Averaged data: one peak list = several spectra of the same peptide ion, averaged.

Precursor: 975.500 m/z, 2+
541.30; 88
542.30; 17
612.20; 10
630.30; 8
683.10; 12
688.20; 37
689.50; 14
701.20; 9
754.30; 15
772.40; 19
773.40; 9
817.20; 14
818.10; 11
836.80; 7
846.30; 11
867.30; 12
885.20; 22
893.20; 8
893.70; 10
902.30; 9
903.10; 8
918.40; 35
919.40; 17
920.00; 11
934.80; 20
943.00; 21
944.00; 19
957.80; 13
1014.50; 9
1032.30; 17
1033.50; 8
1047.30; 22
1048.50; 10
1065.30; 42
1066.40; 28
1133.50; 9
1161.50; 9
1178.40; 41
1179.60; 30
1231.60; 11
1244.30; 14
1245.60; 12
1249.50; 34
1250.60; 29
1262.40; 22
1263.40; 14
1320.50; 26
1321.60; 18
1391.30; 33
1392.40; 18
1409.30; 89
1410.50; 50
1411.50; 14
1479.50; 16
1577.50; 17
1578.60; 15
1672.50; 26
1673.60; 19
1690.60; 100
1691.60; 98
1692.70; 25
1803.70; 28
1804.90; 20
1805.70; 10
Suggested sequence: ITDAASAAALM(ox)TEM(ox)PAIIK
Match confidence: 0.99
Elemental formula: C83H144N20O29S2
Monoisotopic mass: 1948.9850 Da
Explained intensity: 71%
Protein match: Protein YffB (yffB, P24178)
Organism: Escherichia coli
Residues whose order the peaks leave open: I1-A7, P15-A16
Annotated peaks: 541.30 = y5, 542.30 = y5 iso1, 612.20 = b7-H2O, 630.30 = b7, 683.10 = b8-H2O, 688.20 = y6, 701.20 = b8, 817.20 = y7, 867.30 = b10-H2O, 885.20 = b10, 918.40 = y8, 919.40 = y8 iso1, 1032.30 = b11, 1033.50 = b11 iso1, 1047.30 = y9-H2O, 1048.50 = y9-H2O iso1, 1065.30 = y9, 1066.40 = y9 iso1, 1133.50 = b12, 1178.40 = y10, 1179.60 = y10 iso1, 1244.30 = b13-H2O, 1249.50 = y11, 1250.60 = y11 iso1, 1262.40 = b13, 1263.40 = b13 iso1, 1320.50 = y12, 1321.60 = y12 iso1, 1409.30 = b14, 1410.50 = b14 iso1, 1577.50 = b16, 1578.60 = b16 iso1, 1690.60 = b17, 1691.60 = b17 iso1, 1803.70 = b18

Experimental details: The sample originates from Escherichia coli. The method of fragmentation was CID. Expect fragment mass errors of up to 0.5 m/z.